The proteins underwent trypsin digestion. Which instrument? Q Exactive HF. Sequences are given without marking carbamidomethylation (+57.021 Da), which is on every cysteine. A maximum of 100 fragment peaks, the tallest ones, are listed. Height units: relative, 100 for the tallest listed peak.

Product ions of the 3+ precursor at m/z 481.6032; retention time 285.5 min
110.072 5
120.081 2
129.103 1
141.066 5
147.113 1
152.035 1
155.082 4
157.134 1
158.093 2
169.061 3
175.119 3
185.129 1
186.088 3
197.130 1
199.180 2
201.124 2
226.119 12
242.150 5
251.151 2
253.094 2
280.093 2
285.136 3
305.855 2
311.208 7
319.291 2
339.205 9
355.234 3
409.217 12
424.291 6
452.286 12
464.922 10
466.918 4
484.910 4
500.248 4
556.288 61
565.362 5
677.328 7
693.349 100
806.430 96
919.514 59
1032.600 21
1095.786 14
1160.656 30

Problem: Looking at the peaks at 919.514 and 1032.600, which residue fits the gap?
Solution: gap=113.086; residue=leucine or isoleucine (L/I); residue mass=113.084

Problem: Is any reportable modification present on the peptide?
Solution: No modification to report.

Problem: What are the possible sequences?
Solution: ANPGALLLHFFSR
Reliability: 99%

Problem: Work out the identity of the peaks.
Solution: 110.072 (imm H) | 120.081 (imm F) | 155.082 (PG internal) | 157.134 (AL-CO internal) | 158.093 (a2) | 169.061 (b2-NH3) | 175.119 (y1) | 185.129 (AL internal) | 186.088 (b2) | 226.119 (PGA internal) | 242.150 (GAL internal) | 251.151 (LH internal) | 285.136 (HF internal) | 339.205 (PGAL internal) | 355.234 (GALL internal) | 409.217 (y3) | 452.286 (PGALL internal) | 556.288 (y4) | 693.349 (y5) | 806.430 (y6) | 919.514 (y7) | 1032.600 (y8) | 1160.656 (y10)

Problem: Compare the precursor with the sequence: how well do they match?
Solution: Against the calculated m/z of 481.6016, the error is +3.3 ppm.

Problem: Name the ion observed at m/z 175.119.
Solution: What appears at m/z 175.119 is y1, namely the last residue (R), charge 1+.